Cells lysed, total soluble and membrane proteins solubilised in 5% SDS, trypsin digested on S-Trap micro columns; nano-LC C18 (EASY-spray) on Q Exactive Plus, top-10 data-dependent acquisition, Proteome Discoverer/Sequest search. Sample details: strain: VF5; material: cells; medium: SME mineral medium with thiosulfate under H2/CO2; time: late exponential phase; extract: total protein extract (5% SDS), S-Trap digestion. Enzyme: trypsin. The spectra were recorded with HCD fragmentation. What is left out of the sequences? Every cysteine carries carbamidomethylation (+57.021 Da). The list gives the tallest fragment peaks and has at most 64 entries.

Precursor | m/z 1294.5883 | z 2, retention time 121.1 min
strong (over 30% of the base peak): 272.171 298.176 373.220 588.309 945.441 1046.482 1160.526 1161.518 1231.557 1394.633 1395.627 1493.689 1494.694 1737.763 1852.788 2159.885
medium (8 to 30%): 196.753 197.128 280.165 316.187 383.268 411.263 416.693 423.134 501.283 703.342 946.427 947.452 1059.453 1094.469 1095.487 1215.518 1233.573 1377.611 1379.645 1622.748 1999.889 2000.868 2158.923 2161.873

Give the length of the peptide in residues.
24 residues long.

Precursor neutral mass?
From (m/z − 1.00728) × 2 we get 2587.162 Da.

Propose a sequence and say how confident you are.
1. ITTICFDN[+0.9840]EVYANTGGQDSGATPR, probability 95%

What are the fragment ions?
272.171 y_2; 373.220 y_3; 501.283 y_5; 588.309 y_6; 703.342 y_7; 945.441 y_10; 1046.482 y_11; 1160.526 y_12; 1231.557 y_13; 1394.633 y_14; 1493.689 y_15; 1622.748 y_16; 1737.763 y_17; 1852.788 y_18; 1999.889 y_19; 2159.885 y_20; 316.187 b_3; 1095.487 b_9; 2000.868 b_18; 1377.611 y_14-NH3; 197.128 b_2-H2O; 298.176 b_3-H2O; 411.263 b_4-H2O; 423.134 CFD internal; 1395.627 y_14 13C; 1494.694 y_15 13C

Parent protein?
Ferredoxin oxidoreductase beta subunit (forB1, O67255), residues 151 to 174.

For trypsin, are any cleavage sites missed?
No.